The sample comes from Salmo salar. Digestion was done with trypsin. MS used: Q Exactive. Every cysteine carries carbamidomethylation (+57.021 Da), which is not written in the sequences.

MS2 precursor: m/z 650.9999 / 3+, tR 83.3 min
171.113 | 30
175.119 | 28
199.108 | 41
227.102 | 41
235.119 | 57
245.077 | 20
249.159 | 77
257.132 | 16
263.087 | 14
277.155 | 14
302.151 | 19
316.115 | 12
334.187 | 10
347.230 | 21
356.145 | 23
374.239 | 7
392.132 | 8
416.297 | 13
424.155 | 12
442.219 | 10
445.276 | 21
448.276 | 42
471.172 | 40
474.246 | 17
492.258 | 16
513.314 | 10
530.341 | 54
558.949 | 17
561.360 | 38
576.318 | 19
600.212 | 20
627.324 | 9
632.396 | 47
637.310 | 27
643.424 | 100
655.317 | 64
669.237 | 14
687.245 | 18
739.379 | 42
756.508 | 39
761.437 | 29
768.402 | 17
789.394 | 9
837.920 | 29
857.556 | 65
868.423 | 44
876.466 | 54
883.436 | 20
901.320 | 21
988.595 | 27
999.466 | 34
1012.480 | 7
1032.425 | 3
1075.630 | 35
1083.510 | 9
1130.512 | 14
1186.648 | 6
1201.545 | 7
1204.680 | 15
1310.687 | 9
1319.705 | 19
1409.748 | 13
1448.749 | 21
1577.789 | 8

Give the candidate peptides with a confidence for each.
LYPEEDESMTILNIKR [confident]

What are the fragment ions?
175.119 y1
416.297 y3
530.341 y4
643.424 y5
756.508 y6
857.556 y7
988.595 y8
1075.630 y9
1204.680 y10
1319.705 y11
1448.749 y12
1577.789 y13
789.394 y13^2
837.920 y14^2
558.949 y14^3
277.155 b2
513.314 y4-17
249.159 a2
356.145 int PEE
471.172 int PEED
600.212 int PEEDE
687.245 int PEEDES
Further peaks fit a co-eluting peptide: VAMMEYMAQVK [z=2] - b2 171.113, b3 302.151, y3 374.239, y4 445.276, y5 576.318, y6 739.379, y7 868.423, y8 999.466, y10 1201.545